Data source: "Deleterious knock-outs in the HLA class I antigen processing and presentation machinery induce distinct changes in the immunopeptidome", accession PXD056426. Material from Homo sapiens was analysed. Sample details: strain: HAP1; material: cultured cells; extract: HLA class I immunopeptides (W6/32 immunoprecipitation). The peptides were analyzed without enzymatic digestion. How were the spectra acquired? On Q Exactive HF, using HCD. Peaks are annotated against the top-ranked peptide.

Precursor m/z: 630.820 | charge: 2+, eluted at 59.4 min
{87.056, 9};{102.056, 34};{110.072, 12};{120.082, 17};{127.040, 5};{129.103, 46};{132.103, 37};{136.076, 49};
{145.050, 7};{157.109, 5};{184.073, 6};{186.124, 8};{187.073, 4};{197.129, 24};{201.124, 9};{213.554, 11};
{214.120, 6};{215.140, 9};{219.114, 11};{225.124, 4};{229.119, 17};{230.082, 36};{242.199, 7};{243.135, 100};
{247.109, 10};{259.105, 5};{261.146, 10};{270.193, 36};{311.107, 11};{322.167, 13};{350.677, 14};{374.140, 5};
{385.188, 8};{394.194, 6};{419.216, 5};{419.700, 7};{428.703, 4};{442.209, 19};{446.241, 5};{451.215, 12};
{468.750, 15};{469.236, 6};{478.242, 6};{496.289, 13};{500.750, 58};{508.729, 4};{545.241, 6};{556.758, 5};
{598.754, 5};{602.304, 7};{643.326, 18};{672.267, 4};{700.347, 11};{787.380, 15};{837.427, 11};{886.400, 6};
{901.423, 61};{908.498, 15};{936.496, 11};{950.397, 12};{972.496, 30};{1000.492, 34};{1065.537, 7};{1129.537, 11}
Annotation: immonium N (87.056), immonium E (102.056), y1 (132.103), NV-CO internal (186.124), VE-CO internal (201.124), NV internal (214.120), VE internal (229.119), a2 (242.199), y2-H2O (243.135), GSN internal (259.105), y2 (261.146), b2 (270.193), b5²⁺ (322.167), b6²⁺ (350.677), PEM[Oxidation] internal (374.140), b7-H2O²⁺ (385.188), b7²⁺ (394.194), b8-H2O²⁺ (442.209), b8²⁺ (451.215), b4 (496.289), b9²⁺ (500.750), b10-NH3²⁺ (556.758), b5 (643.326), b6 (700.347), b7 (787.380), b8-CH4SO (837.427), b8 (901.423), b9-CH4SO (936.496), a9 (972.496), b9 (1000.492), b10-CH4SO (1065.537), b10 (1129.537)
Peptide matches:
- RLPEM[Oxidation]GSNVEL - high
PTMs: oxidation on M5
Elemental formula: C52H89N15O19S
Share of listed intensity explained: 63%
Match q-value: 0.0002
From protein: Transformation/transcription domain-associated protein (TRRAP, Q9Y4A5)
Order taken from the database: R1-L2, P3-E4